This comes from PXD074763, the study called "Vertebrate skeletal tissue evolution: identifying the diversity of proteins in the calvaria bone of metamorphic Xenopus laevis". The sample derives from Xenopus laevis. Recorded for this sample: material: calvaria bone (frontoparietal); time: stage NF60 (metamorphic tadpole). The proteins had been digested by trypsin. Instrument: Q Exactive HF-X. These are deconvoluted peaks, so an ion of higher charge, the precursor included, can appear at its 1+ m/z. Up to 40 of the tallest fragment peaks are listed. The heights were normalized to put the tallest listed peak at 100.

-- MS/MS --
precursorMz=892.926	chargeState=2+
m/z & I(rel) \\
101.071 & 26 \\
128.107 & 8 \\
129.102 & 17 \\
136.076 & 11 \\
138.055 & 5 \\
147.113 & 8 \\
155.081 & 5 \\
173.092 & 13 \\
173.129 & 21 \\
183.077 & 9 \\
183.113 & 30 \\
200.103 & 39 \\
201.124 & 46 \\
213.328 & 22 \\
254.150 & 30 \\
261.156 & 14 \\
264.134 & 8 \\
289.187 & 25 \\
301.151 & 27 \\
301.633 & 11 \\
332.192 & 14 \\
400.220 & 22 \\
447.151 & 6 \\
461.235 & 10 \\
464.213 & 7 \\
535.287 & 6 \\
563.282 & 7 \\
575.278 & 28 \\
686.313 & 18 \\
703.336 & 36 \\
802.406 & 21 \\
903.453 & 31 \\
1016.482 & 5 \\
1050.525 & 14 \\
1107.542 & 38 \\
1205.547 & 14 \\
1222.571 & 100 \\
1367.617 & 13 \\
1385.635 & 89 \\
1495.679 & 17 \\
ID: VTAQYN(+0.98)GFTVQNEANK
Probability correct: 99%
PTMs: deamidation on N6; Formula: C77H117N21O28; Share of listed intensity explained: 89%; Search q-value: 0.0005; Taxon: Xenopus laevis; Neutral mass: 1783.837 Da; Residues whose order the peaks leave open: V1-T2, A3-Q4
Peak identities: immonium Q = 101.07, y1-H2O = 129.10, immonium Y = 136.08, y1 = 147.11, TA-H2O internal = 155.08, TA internal = 173.09, a2 = 173.13, b2-H2O = 183.11, AQ internal = 200.10, b2 = 201.12, b3-H2O = 254.15, y2 = 261.16, TAQ internal = 301.15, y3 = 332.19, b4 = 400.22, y4 = 461.24, TAQY internal = 464.21, a5 = 535.29, b5 = 563.28, y5 = 575.28, y6-NH3 = 686.31, y6 = 703.34, y7 = 802.41, y8 = 903.45, y9 = 1050.53, y10 = 1107.54, y11-NH3 = 1205.55, y11 = 1222.57, y12-H2O = 1367.62, y12 = 1385.64, y13-H2O = 1495.68